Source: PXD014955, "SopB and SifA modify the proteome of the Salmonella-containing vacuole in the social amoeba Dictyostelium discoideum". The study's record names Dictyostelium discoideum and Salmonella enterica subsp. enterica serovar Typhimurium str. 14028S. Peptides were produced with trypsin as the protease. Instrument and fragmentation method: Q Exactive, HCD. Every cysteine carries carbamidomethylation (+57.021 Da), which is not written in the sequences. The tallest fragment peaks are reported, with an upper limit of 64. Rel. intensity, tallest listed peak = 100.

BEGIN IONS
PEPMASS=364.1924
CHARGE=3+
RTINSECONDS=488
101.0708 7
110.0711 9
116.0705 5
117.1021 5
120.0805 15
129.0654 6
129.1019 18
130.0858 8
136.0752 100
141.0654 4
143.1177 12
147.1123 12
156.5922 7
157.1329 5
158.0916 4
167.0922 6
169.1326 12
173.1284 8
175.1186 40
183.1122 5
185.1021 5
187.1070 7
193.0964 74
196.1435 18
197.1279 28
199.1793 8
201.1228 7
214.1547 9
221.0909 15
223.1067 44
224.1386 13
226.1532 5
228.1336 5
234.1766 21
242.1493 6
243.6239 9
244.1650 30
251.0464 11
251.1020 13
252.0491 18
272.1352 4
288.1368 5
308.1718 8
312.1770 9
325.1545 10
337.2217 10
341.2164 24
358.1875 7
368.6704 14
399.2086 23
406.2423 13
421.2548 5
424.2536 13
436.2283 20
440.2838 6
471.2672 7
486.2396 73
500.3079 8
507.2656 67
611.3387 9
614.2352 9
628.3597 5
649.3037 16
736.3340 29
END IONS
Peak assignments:
175.1186,y1 +R
312.1770,y2 +H
156.5922,y2^2
399.2086,y3 +S
486.2396,y4 +S
243.6239,y4^2
649.3037,y5 +Y
325.1545,y5^2
736.3340,y6 +S
368.6704,y6^2
242.1493,b2 +QL
158.0916,y1-17
224.1386,b2-18
337.2217,b3-18
424.2536,b4-18
101.0708,a1
214.1547,a2
358.1875,prec-18^3
110.0711,immonium H
136.0752,immonium Y
Suggested sequence: QLISYSSHR
Confidence: 99%
Elemental formula: C47H75N15O15; Monoisotopic mass: 1089.5567 Da; Matched intensity: 40%; Cleavages seen: 7 of 8; Taxon: Dictyostelium discoideum; Observed mass: 1089.555 Da; Stretches of unproven order: Q1-L2